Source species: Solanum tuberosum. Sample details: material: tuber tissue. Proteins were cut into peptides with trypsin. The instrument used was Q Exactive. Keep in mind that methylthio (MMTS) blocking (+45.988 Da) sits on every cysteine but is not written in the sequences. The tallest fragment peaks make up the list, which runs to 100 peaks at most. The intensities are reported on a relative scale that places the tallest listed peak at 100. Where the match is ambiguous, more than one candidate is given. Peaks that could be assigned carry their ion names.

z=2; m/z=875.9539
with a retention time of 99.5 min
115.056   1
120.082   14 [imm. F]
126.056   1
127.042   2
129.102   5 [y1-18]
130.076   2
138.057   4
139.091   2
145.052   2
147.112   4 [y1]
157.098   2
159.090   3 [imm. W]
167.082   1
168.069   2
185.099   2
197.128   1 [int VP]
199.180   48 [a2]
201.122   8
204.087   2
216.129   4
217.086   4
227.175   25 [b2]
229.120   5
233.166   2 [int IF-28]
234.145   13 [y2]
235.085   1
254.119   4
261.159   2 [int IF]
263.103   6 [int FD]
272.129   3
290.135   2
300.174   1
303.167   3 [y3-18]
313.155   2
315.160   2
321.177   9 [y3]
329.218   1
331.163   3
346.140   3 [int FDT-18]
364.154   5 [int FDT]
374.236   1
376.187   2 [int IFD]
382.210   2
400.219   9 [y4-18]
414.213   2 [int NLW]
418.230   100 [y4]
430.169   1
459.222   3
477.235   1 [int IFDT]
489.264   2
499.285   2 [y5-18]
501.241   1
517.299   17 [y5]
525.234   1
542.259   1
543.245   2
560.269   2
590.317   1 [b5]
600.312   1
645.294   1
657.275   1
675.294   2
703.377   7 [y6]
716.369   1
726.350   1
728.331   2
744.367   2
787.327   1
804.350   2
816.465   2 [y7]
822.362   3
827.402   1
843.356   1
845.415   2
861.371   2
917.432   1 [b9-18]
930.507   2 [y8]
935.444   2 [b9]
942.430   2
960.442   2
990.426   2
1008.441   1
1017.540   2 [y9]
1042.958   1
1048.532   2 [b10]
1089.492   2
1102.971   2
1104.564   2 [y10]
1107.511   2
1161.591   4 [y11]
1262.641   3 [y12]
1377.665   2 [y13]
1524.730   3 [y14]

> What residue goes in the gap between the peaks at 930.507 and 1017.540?
Measured gap 87.033 versus residue mass 87.032: a match to serine (S).

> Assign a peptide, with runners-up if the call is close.
IIFDTGSSNLWVPSSK
Assignment confidence: 99%
Could also be: nothing close

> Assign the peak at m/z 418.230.
m/z 418.230 is identified as y4, representing the last 4 residues (PSSK), charge 1+.

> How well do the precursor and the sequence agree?
Referenced to the computed m/z of 875.9542, the error is -0.3 ppm.

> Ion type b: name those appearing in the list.
b2, b5, b9 and b10.

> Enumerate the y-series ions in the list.
y1, y2, y3, y4, y5, y6, y7, y8, y9, y10, y11, y12, y13 and y14.